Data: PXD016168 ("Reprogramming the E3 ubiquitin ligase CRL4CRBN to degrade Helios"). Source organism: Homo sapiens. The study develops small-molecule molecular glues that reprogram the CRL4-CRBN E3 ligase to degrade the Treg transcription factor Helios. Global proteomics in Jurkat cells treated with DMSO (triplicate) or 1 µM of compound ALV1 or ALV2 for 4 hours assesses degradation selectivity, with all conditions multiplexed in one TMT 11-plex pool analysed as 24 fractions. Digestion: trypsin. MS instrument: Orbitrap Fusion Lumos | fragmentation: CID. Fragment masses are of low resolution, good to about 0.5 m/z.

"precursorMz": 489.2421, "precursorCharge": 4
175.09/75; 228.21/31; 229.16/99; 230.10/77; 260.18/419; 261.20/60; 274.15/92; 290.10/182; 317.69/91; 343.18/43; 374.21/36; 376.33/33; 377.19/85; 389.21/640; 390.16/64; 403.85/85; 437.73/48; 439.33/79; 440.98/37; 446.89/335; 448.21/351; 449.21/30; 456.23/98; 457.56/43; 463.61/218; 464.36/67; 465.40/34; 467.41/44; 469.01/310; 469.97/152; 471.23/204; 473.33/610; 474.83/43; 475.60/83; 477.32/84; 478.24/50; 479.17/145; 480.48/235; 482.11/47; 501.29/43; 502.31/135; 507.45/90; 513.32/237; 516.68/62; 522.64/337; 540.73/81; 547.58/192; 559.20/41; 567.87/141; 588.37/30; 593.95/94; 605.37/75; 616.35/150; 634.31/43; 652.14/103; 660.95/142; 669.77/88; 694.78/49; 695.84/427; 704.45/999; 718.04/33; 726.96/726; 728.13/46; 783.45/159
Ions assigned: 175.09 [y1], 290.10 [y2], 377.19 [b1], 389.21 [y3], 390.16 [y3 isotope], 446.89 [b9^3], 448.21 [b2], 449.21 [b2 isotope], 502.31 [y4], 522.64 [b11^3], 567.87 [y9^2], 605.37 [b8^2], 616.35 [y5], 634.31 [b4], 660.95 [y10^2 or b9-18^2], 669.77 [b9^2], 704.45 [y11^2], 726.96 [b10^2], 783.45 [b11^2]
Peptide: (+229.16)-M(+15.99)AVSWHHDENLVDR
Match confidence: almost certain, 99%
Precursor error: +1.4 ppm; Intensity explained: 48%; Bond coverage: 11 of 13; Order not fixed by the main ion series: H6-D8